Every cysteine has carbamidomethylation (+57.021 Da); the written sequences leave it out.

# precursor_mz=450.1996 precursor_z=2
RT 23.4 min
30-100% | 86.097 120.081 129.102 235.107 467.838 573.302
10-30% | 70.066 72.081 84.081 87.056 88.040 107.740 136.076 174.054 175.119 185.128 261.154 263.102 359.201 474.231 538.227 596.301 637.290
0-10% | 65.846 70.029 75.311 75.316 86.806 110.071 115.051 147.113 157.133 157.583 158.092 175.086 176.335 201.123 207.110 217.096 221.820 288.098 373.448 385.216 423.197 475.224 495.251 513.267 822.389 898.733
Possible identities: {"DFVDTM[Oxidation]R": 0.98}
Mods: oxidation on M6
Mass error: -0.9 ppm
Explained intensity: 36%
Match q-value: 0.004
Source protein: ATP citrate synthase (ASPBRDRAFT_113236, A0A1L9V0Q9)
Location: 503-509
Neutral mass: 898.385 Da
Residues whose order the peaks leave open: D1-F2, T5-M6
Annotation: imm V (72.081), a1 (88.040), imm F (120.081), y1-NH3 (158.092), y1 (175.119), a2 (235.107), b2 (263.102), y3-CH4SO (359.201), y3 (423.197), y4-CH4SO (474.231), y4 (538.227), y5 (637.290)

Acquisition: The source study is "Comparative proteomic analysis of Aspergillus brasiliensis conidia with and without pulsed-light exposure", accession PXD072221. The sample under study is from Aspergillus brasiliensis CBS 101740. Sample details: strain: CBS 101740; material: conidia; treatment: untreated control; dose: 0 J/cm2. The enzyme used for digestion was trypsin. Spectra were acquired on Q Exactive HF.